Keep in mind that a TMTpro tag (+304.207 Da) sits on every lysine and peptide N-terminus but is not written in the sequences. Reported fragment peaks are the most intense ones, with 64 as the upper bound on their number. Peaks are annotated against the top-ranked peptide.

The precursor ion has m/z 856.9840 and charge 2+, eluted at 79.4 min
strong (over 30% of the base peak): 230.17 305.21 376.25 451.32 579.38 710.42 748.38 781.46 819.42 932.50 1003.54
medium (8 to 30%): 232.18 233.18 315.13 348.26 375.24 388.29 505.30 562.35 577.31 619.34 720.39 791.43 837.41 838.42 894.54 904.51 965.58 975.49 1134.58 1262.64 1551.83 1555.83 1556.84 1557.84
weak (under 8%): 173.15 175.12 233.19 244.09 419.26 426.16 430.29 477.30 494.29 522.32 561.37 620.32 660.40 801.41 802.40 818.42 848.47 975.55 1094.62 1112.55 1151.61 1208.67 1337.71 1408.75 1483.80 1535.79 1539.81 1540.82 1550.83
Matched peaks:
451.32 → y1
579.38 → y2
710.42 → y3
781.46 → y4
894.54 → y5
965.58 → y6
1094.62 → y7
1208.67 → y8
1337.71 → y9
376.25 → b1
505.30 → b2
619.34 → b3
748.38 → b4
819.42 → b5
932.50 → b6
1003.54 → b7
1134.58 → b8
1262.64 → b9
561.37 → y2-H2O
562.35 → y2-NH3
801.41 → b5-H2O
802.40 → b5-NH3
348.26 → a1
477.30 → a2
720.39 → a4
791.43 → a5
904.51 → a6
975.55 → a7
848.47 → prec-NH3²⁺
244.09 → int(EN)
315.13 → int(NEA)
305.21 → intact tag
Hits:
1. AENEALAMQK (prob. 99%)
Error: +6.4 ppm
Cleavages seen: 9 of 9
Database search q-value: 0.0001
Protein match: B-cell receptor-associated protein 31 (Bcap31, Q61335)
Taxon: Mus musculus
Order taken from the database: none

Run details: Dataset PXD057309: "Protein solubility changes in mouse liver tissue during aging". Source species: Mus musculus. Sample details: run type: fraction series; material: liver; fraction: 31. Peptides were produced with trypsin as the protease. Fragmentation: HCD; instrument: Orbitrap Exploris 480.